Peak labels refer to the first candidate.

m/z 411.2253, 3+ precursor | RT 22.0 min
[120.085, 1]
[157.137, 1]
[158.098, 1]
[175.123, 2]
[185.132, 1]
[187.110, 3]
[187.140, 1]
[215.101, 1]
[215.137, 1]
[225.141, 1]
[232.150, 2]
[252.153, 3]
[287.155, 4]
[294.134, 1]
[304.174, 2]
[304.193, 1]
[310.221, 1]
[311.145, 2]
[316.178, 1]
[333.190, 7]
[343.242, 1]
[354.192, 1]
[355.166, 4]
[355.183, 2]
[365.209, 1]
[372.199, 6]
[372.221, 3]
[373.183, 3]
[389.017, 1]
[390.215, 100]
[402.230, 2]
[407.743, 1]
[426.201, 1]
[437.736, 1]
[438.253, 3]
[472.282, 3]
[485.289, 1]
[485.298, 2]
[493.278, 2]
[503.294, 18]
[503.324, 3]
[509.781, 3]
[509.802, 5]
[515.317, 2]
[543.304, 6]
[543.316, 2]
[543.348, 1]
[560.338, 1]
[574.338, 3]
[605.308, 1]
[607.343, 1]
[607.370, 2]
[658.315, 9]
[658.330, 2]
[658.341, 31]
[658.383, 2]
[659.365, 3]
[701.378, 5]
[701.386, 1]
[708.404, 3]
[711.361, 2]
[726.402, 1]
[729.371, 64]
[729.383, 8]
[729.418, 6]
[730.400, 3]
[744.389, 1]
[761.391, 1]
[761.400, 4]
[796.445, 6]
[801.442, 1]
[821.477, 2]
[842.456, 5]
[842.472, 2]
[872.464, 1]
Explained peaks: 175.12 is y1 +R; 232.15 is y2 +G; 333.19 is y3 +T; 390.22 is y4 +G; 503.29 is y5 +I; 252.15 is y5^2; 574.34 is y6 +A; 304.17 is b2 +FR; 472.28 is b4 +PA; 543.30 is b5 +A; 658.33 is b6 +D; 729.37 is b7 +A; 842.46 is b8 +I; 158.10 is y1-17; 372.20 is y4-18; 373.18 is y4-17; 485.29 is y5-18; 287.16 is b2-17; 711.36 is b7-18; 120.09 is a1; 515.32 is a5; 701.38 is a7; 157.14 is internal AI-28; 185.13 is internal AI; 355.17 is internal PAAD; 426.20 is internal PAADA
Sequence: FRPAADAIGTGR
P(correct): 99%
Modifications: none
Monoisotopic mass: 1230.6469 Da
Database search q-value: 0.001
Measured neutral mass: 1230.654 Da
Order not shown by the fragments: F1-R2, P3-A4

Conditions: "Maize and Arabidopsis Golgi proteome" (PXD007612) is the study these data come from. The study's record names Arabidopsis thaliana and Zea mays. Sucrose-gradient flotation centrifugation of membranes, optional free-flow electrophoresis fractionation, acetone precipitation, overnight trypsin digestion; nanoLC on C18 ChromXP trap and analytical columns (120 min) coupled to a TripleTOF 5600 plus. Proteins were proteolysed with trypsin. Instrument = TripleTOF 5600.